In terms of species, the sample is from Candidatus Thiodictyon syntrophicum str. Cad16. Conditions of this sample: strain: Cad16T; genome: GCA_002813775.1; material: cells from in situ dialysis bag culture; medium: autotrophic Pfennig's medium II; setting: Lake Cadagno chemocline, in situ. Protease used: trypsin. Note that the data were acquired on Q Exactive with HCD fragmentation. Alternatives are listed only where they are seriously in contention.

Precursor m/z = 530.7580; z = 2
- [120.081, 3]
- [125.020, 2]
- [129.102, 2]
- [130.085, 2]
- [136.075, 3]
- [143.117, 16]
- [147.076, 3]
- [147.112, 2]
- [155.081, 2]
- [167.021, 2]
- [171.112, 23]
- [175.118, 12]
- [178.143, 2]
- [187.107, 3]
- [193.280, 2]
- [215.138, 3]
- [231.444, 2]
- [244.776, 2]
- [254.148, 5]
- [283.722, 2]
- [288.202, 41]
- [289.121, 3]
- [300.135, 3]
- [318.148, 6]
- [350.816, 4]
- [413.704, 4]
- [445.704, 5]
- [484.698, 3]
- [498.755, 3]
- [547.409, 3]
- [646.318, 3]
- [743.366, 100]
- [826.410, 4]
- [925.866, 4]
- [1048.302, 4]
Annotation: a2 at 143.117 | b2 at 171.112 | y1 at 175.118 | b3-64 at 254.148 | y2 at 288.202 | b3-18 at 300.135 | b3 at 318.148 | y7-64(2+) at 413.704 | y7(2+) at 445.704 | p-64(2+) at 498.755 | y5 at 646.318 | y6 at 743.366
Peptide: GLM[+15.9949]PDQDLR, 0.99
PTMs: oxidation on M3 | Cleavages seen: 5 of 8 | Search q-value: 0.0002 | Protein: Polysaccharide biosynthesis protein (THSYN_28810, A0A2K8UG56)